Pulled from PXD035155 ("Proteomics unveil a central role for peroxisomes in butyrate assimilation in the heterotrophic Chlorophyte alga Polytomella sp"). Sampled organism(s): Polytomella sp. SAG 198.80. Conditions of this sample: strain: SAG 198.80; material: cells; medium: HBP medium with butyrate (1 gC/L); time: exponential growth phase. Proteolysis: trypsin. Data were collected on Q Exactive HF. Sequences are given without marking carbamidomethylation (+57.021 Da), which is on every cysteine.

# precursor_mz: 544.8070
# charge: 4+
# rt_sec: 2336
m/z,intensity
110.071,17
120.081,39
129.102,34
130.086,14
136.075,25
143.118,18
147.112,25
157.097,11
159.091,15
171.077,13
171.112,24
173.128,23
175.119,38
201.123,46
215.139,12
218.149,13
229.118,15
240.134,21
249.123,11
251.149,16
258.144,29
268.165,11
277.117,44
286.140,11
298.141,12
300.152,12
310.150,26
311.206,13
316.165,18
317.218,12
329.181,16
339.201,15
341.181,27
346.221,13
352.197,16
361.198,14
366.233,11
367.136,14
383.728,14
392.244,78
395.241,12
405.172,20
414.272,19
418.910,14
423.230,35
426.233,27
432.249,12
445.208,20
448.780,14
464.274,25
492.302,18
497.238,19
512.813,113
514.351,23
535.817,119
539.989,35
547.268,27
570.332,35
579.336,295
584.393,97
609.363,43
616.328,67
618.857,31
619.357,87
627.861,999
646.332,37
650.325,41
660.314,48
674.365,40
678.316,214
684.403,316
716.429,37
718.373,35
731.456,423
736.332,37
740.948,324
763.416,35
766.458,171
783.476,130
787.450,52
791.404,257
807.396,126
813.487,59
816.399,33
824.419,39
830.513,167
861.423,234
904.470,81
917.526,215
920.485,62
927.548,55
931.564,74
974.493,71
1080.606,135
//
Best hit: ESGLATHLLPSSSLPELIRR
Est. probability: 99%
Alternatives: none
Molecular formula: C95H162N28O30; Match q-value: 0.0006; Protein match: 3-hydroxyisobutyryl-CoA hydrolase (PPAR00522_LOCUS14719, A0A7S0YNW8); Order not fixed by the main ion series: E1-T6, P15-R19
Peak assignments: immonium H = 110.07, internal GL-CO = 143.12, internal GL = 171.11, internal SL-CO = 173.13, y1 = 175.12, internal SL = 201.12, internal SGL-H2O = 240.13, internal HL = 251.15, internal SGL = 258.14, internal ATH = 310.15, internal SGLA = 329.18, internal THL = 352.20, y6-NH3 2+ = 383.73, y6 2+ = 392.24, y11 3+ = 418.91, y7 2+ = 448.78, y8 2+ = 492.30, y9 2+ = 535.82, y14 3+ = 539.99, y10-H2O 2+ = 570.33, y10 2+ = 579.34, y11-H2O 2+ = 618.86, y11-NH3 2+ = 619.36, y11 2+ = 627.86, b7-H2O = 678.32, y12 2+ = 684.40, y13 2+ = 740.95, y6-NH3 = 766.46, y6 = 783.48, b8-H2O = 791.40